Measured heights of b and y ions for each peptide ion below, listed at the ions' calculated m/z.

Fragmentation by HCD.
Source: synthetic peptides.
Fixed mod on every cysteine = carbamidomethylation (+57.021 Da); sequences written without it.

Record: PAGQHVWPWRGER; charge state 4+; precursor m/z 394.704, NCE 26
169.097 6 b2
175.119 10 y1
226.119 1 b3
246.122 16 b5^2
295.656 7 b6^2
304.162 2 y2
352.185 2 y5^2
354.177 8 b4
361.183 5 y3
388.696 4 b7^2
400.712 63 y6^2
408.212 26 y9^3
450.899 2 y10^3
469.906 21 y11^3
491.236 24 b5
493.585 76 y12^3
493.751 100 y7^2
543.286 58 y8^2
590.305 7 b6
611.815 30 y9^2
675.844 3 y10^2
704.355 1 y11^2
800.416 3 y6

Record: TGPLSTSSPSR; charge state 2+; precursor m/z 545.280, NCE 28
159.076 4 b2
175.119 1 y1
256.129 21 b3
262.151 1 y2
359.204 7 y3
361.177 1 y7^2
369.213 9 b4
417.719 1 y8^2
446.236 9 y4
456.245 5 b5
466.246 100 y9^2
494.757 11 y10^2
533.268 15 y5
557.293 1 b6
634.315 21 y6
721.348 35 y7
731.357 1 b8
834.432 6 y8
915.442 1 b10
931.484 3 y9
988.506 1 y10

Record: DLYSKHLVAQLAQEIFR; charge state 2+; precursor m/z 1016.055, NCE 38
175.119 95 y1
229.118 100 b2
322.187 14 y2
392.182 43 b3
435.271 33 y3
479.214 33 b4
564.314 12 y4
763.410 42 y6
857.452 11 b7
876.494 11 y7
1004.552 13 y8
1075.589 84 y9
1174.658 73 y10
1287.742 47 y11
1424.801 29 y12

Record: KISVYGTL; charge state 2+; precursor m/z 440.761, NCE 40
132.102 100 y1
233.150 27 y2
242.186 9 b2
290.171 1 y3
329.218 6 b3
428.287 24 b4
591.350 4 b5
648.372 7 b6
749.419 2 b7

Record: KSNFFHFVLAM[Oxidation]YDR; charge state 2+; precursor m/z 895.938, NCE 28
175.119 67 y1
453.209 9 y3
477.246 19 b4
584.284 12 y9^2
596.319 27 b10^2
600.245 10 y4
624.314 46 b5
671.282 37 y5
731.353 8 y11^2
761.373 70 b6
784.366 55 y6
788.374 45 y12^2
831.890 89 y13^2
883.434 55 y7
908.441 48 b7
1007.510 40 b8
1030.503 95 y8
1120.594 26 b9
1167.562 100 y9
1191.631 22 b10
1314.630 58 y10
1461.698 11 y11
1575.741 8 y12
1616.757 28 b13
1662.773 9 y13

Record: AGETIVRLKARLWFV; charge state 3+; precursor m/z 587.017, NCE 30
118.086 11 y1
129.066 22 b2
258.108 14 b3
265.155 6 y2
359.156 5 b4
472.240 2 b5
594.872 11 y9^2
644.406 33 y10^2
700.948 39 y11^2
720.419 2 y5
727.410 2 b7
747.949 13 b13^2
751.472 90 y12^2
791.456 9 y6
815.993 51 y13^2
821.483 22 b14^2
844.504 100 y14^2
1032.635 2 y8

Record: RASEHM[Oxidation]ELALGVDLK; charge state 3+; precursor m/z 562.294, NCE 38
147.113 55 y1
260.197 58 y2
291.143 69 b5^2
315.178 5 b3
358.221 2 y7^2
364.661 46 b6^2
375.224 18 y3
429.182 100 b7^2
444.220 63 b4
474.292 4 y4
485.724 53 b8^2
521.243 47 b9^2
531.314 22 y5
577.785 5 b10^2
581.279 48 b5
606.296 9 b11^2
644.398 15 y6
713.343 2 b13^2
715.435 19 y7
728.314 2 b6
769.885 1 b14^2
828.519 7 y8
957.562 6 y9
970.441 1 b8
1041.478 4 b9
1154.562 1 b10

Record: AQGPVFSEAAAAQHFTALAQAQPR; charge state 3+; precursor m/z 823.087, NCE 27
175.119 1 y1
200.103 43 b2
257.124 17 b3
272.172 11 y2
400.230 6 y3
453.246 6 b5
471.267 6 y4
599.326 11 y5
600.314 9 b6
620.333 7 y11^2
670.363 18 y6
683.331 2 b14^2
684.363 3 y12^2
719.881 10 y13^2
755.400 15 y14^2
756.865 2 b15^2
783.447 10 y7
790.918 19 y15^2
807.389 2 b16^2
816.389 2 b8
826.437 25 y16^2
854.484 10 y8
887.426 1 b9
890.958 24 y17^2
899.450 1 b18^2
934.474 85 y18^2
934.968 80 b19^2
955.532 19 y9
958.463 1 b10
998.997 4 b20^2
1008.008 90 y19^2
1029.500 2 b11
1057.542 15 y20^2
1098.545 1 b22^2
1102.600 15 y10
1106.069 28 y21^2
1134.580 100 y22^2
1228.596 1 b13
1239.659 9 y11
1367.718 5 y12
1438.755 4 y13
1509.792 3 y14
1580.829 1 y15

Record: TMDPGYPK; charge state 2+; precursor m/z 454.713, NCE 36
147.113 14 y1
233.095 9 b2
244.166 100 y2
281.155 5 y5^2
348.122 3 b3
407.229 11 y3
464.250 7 y4
561.303 67 y5
676.330 5 y6

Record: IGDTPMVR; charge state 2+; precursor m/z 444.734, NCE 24
171.113 22 b2
175.119 4 y1
251.644 4 y4^2
274.187 1 y2
286.140 13 b3
302.168 1 y5^2
387.187 12 b4
388.192 2 y7^2
405.228 2 y3
484.240 1 b5
502.281 55 y4
603.328 27 y5
615.281 1 b6
714.349 1 b7
718.355 40 y6
775.377 100 y7

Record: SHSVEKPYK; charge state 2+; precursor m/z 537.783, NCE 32
147.113 28 y1
225.098 100 b2
310.176 6 y2
312.130 12 b3
383.198 3 b7^2
407.229 28 y3
411.199 5 b4
464.730 8 b8^2
494.267 21 y8^2
535.324 9 y4
540.241 6 b5
664.366 7 y5
668.336 4 b6
763.435 11 y6
850.467 49 y7
928.452 5 b8

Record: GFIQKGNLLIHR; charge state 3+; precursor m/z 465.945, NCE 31
156.593 3 y2^2
175.119 35 y1
205.097 22 b2
213.135 5 y3^2
269.677 5 y4^2
312.178 40 y2
318.181 6 b3
326.219 2 y5^2
373.203 4 b7^2
411.751 3 y7^2
425.262 100 y3
429.745 4 b8^2
446.240 3 b4
475.798 36 y8^2
538.346 52 y4
539.828 16 y9^2
574.335 2 b5
596.370 34 y10^2
631.356 3 b6
651.430 11 y5
745.399 19 b7
765.473 6 y6
822.494 36 y7
858.483 13 b8
950.589 21 y8
971.567 2 b9

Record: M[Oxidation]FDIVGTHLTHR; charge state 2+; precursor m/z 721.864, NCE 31
175.119 34 y1
295.111 39 b2
312.178 12 y2
382.712 1 y6^2
410.138 78 b3
411.222 8 y7^2
413.226 23 y3
460.757 9 y8^2
517.299 11 y9^2
523.222 25 b4
526.310 16 y4
574.812 9 y10^2
622.291 5 b5
648.346 4 y11^2
663.369 20 y5
679.312 1 b6
764.416 15 y6
780.360 1 b7
821.438 100 y7
917.419 3 b8
920.506 71 y8
1030.503 2 b9
1033.590 20 y9
1148.617 22 y10
1268.609 2 b11
1295.686 3 y11